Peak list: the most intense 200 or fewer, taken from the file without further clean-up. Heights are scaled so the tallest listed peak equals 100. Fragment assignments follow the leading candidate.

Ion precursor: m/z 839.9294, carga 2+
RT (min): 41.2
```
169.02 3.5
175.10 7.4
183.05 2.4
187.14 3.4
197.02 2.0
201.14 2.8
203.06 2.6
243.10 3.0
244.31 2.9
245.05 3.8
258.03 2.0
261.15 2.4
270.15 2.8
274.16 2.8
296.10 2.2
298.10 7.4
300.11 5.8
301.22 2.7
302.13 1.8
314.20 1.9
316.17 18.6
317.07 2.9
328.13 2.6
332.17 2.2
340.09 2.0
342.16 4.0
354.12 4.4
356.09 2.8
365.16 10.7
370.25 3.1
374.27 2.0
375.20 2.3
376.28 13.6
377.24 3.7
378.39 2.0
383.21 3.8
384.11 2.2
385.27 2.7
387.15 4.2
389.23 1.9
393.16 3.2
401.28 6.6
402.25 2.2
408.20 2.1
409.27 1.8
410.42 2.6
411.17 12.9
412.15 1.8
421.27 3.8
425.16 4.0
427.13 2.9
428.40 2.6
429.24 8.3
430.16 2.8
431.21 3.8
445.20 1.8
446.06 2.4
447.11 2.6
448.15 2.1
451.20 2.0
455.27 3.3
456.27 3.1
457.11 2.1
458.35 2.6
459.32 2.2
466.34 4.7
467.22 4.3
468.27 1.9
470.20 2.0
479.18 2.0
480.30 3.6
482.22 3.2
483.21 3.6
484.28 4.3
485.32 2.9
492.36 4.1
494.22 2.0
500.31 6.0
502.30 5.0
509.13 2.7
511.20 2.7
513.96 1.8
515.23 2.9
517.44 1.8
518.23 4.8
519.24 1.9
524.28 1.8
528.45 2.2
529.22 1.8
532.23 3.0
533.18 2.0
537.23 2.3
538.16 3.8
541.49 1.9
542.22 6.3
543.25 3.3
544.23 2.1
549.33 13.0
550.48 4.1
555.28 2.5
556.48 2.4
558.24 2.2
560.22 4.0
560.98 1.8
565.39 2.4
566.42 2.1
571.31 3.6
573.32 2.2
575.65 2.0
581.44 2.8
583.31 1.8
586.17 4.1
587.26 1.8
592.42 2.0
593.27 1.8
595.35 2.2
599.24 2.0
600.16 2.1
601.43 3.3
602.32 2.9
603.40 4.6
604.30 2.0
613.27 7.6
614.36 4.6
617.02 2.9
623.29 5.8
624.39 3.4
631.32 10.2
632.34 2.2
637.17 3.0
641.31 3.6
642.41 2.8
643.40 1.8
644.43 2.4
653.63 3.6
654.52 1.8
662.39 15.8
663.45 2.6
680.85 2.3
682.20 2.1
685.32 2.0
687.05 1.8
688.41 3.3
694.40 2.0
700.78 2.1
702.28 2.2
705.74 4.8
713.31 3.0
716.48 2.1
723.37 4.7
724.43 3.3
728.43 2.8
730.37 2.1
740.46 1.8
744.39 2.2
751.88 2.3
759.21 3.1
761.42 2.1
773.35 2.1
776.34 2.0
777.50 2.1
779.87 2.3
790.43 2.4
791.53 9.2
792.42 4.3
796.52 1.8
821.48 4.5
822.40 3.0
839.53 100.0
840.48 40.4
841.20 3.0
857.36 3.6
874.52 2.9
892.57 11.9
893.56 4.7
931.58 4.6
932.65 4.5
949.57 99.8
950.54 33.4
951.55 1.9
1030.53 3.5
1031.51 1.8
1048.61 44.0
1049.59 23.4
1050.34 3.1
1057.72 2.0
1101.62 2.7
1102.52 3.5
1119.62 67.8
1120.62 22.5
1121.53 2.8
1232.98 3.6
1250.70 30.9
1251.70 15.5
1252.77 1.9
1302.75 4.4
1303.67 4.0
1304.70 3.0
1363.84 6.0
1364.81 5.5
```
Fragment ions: 175.10 is y1; 274.16 is y2; 421.27 is y3; 492.36 is y4; 549.33 is y5; 662.39 is y6; 791.53 is y7; 892.57 is y8; 949.57 is y9; 1048.61 is y10; 1119.62 is y11; 1250.70 is y12; 1363.84 is y13; 187.14 is b2; 316.17 is b3; 429.24 is b4; 631.32 is b6; 730.37 is b7; 644.43 is y6-H2O; 874.52 is y8-H2O; 931.58 is y9-H2O; 1101.62 is y11-H2O; 298.10 is b3-H2O; 411.17 is b4-H2O; 542.22 is b5-H2O; 613.27 is b6-H2O; 401.28 is a4; 412.15 is b4-H2O+i; 430.16 is b4+i; 550.48 is y5+i; 632.34 is b6+i; 663.45 is y6+i; 792.42 is y7+i; 893.56 is y8+i; 950.54 is y9+i; 1049.59 is y10+i; 1120.62 is y11+i; 1251.70 is y12+i; 1364.81 is y13+i
Matches:
1. EGELMAVGTEIGAFVR (confidence 99%)
Mass error: +2.8 ppm
Explained intensity: 47%
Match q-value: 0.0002
Order not fixed by the main ion series: E1-G2

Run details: Cleaved with trypsin. Mass spectrometer: Orbitrap Fusion Lumos. Fragmentation method: HCD. Low-resolution MS/MS; allow 0.5 m/z on fragment masses.